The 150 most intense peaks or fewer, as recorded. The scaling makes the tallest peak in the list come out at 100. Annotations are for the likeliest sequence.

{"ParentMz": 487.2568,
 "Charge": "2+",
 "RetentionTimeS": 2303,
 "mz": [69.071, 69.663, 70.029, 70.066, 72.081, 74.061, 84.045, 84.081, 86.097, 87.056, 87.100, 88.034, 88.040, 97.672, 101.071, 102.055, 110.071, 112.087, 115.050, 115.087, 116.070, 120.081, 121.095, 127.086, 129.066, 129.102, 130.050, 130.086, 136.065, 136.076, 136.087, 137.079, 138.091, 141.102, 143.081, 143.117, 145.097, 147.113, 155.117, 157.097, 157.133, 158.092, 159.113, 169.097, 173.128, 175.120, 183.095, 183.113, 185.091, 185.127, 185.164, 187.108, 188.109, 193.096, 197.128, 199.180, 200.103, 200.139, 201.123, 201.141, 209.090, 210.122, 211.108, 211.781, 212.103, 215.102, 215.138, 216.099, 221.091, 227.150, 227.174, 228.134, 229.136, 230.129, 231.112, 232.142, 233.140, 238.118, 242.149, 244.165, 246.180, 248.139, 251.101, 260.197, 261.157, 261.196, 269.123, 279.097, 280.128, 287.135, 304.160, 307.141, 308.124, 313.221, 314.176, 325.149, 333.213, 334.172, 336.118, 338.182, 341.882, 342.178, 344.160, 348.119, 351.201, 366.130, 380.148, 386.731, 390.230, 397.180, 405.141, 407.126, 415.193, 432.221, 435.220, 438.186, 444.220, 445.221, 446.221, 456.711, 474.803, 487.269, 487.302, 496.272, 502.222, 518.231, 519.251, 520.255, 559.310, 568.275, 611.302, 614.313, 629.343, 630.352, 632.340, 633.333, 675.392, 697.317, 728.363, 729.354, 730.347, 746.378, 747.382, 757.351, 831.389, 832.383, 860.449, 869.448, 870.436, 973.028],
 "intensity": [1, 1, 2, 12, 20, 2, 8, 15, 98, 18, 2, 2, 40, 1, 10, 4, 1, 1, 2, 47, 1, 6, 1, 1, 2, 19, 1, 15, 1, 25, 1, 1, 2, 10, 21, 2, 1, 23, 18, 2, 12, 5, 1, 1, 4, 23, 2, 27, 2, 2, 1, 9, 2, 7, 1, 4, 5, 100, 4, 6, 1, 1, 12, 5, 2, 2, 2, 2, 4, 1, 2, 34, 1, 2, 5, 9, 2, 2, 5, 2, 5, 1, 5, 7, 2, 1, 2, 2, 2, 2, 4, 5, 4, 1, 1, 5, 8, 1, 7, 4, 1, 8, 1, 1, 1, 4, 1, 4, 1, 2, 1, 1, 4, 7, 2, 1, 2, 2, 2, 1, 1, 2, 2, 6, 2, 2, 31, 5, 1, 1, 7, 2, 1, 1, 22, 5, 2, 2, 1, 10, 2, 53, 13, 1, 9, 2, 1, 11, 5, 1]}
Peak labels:
y(1) +R	175.12
y(2) +E	304.16
y(3) +Q	432.22
y(4) +S	519.25
y(5) +L	632.34
y(6) +N	746.38
b(2) +NL	228.13
b(3) +N	342.18
y(1)-NH3	158.09
y(2)-NH3	287.14
y(3)-NH3	415.19
y(4)-NH3	502.22
y(6)-H2O	728.36
y(6)-NH3	729.35
b(2)-H2O	210.12
b(2)-NH3	211.11
b(3)-NH3	325.15
a(1)	87.06
a(2)	200.14
int(LS-CO)	173.13
int(LS-H2O)	183.11
int(LS)	201.12
int(SQ)	216.10
imm. E-H2O	84.05
imm. L/I	86.10
imm. Q	101.07
imm. E	102.06
imm. R-NH3	112.09
imm. L/I M+1	87.10
a(2) M+1	201.14
b(2) M+1	229.14
y(4) M+1	520.26
y(6) M+1	747.38
Call: NLNLSQER, probability 99%
Chemical formula: C39H68N14O15
Theoretical neutral mass: 972.4989 Da
Explained intensity: 49%
Cleavages seen: 6 of 7
Precursor neutral mass: 972.499 Da

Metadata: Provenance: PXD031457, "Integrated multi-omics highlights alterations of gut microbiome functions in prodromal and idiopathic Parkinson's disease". Experimental condition: organism: human gut metagenome; material: feces; clinical group: idiopathic REM sleep behaviour disorder. Peptides were produced with trypsin as the protease. The peptides were measured on Q Exactive HF.